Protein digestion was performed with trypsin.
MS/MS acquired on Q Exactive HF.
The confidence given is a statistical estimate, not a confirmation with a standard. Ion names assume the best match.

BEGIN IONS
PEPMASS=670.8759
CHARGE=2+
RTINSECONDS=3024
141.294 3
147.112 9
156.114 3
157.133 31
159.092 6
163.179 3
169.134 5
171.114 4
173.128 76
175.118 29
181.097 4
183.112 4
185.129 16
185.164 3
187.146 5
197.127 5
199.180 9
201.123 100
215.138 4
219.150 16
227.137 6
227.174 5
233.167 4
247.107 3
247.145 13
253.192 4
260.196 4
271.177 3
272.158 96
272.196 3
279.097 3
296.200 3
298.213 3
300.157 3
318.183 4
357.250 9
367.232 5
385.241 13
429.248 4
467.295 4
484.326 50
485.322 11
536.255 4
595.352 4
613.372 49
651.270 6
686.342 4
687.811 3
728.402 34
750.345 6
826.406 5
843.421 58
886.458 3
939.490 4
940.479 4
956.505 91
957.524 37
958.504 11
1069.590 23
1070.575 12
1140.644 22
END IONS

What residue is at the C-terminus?
Arginine, written R.

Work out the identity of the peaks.
201.123 is b2 | 272.158 is b3 | 956.505 is y8 | 173.128 is a2 | 843.421 is y7 | 484.326 is y4 | 613.372 is y5 | 728.402 is y6 | 157.133 is internal LA-CO | 175.118 is y1 | 1069.590 is y9 | 1140.644 is y10 | 185.129 is internal LA | 385.241 is b4 | 199.180 is internal IL-CO | 357.250 is a4 | 227.174 is internal IL | 826.406 is y7-NH3 | 367.232 is b4-H2O | 169.134 is internal PV-CO | 197.127 is internal PV | 467.295 is y4-NH3 | 595.352 is b6-H2O | 939.490 is y8-NH3 | 183.112 is b2-H2O | 271.177 is y2-NH3 | 298.213 is internal LAI

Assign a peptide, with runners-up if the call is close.
SLAILDDEPVIR
Est. probability: 99%
Other candidates: n/a

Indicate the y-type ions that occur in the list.
y1, y4, y5, y6, y7, y8, y9 and y10.